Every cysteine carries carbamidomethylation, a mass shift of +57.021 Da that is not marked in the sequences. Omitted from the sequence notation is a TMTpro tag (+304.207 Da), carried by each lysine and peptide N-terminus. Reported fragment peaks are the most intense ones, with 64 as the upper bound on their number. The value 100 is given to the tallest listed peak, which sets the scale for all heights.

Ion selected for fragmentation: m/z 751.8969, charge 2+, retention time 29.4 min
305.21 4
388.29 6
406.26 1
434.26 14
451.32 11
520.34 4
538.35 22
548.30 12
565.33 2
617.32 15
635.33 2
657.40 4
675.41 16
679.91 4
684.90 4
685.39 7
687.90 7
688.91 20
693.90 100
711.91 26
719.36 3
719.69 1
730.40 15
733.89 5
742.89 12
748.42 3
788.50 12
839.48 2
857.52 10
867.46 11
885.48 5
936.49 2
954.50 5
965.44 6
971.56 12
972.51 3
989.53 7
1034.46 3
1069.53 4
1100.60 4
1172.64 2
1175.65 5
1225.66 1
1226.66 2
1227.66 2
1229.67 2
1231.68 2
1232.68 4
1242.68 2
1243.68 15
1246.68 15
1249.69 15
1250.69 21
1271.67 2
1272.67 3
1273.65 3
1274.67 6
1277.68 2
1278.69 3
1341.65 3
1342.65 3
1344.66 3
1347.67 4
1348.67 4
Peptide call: ENS[+79.9663]LHSK
Match probability: 99%
Mods: phosphorylation on S3
Elemental formula: C49[13C]14H106N13[15N]4O22P
Monoisotopic mass: 1501.7787 Da
Mass error: +0.4 ppm
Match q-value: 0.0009
Protein match: Autophagy-related protein 23, putative (PF3D7_1126700, Q8II97)
Residues: 690-696
Taxon: Plasmodium falciparum
Precursor neutral mass: 1501.779 Da
Order taken from the database: none
Fragment ions: y1 +K at 451.32 | y2 +S at 538.35 | y3 +H at 675.41 | y4 +L at 788.50 | y6 +NS[+79.9663] at 1069.53 | b1 +E at 434.26 | b2 +N at 548.30 | b5 +S[+79.9663]LH at 965.44 | y2-H2O at 520.34 | y3-H2O at 657.40 | y5-H3PO4 at 857.52 | y6-H3PO4 at 971.56 | b3-H3PO4 at 617.32 | b4-H3PO4 at 730.40 | b5-H3PO4 at 867.46 | b6-H3PO4 at 954.50 | b6-H2O at 1034.46 | a1 at 406.26 | p-H2O++ at 742.89 | cleaved tag at 305.21

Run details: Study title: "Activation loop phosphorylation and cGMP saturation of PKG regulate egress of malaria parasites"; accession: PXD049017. The origin of the sample is Plasmodium falciparum 3D7. Conditions of this sample: strain: 3D7; material: schizonts; treatment: compound 2 for 2 h then washout for 15 min; extract: phosphopeptides (SMOAC TiO2 and Fe-NTA), high pH reversed-phase fraction; tmt mix: PKG-GFP control, pkg T695A and pkg T695E lines (rapamycin treated), 3 biological x 2 technical replicates; fraction: 4. The protease used was trypsin. MS2 spectra: CID, acquired on Orbitrap Eclipse.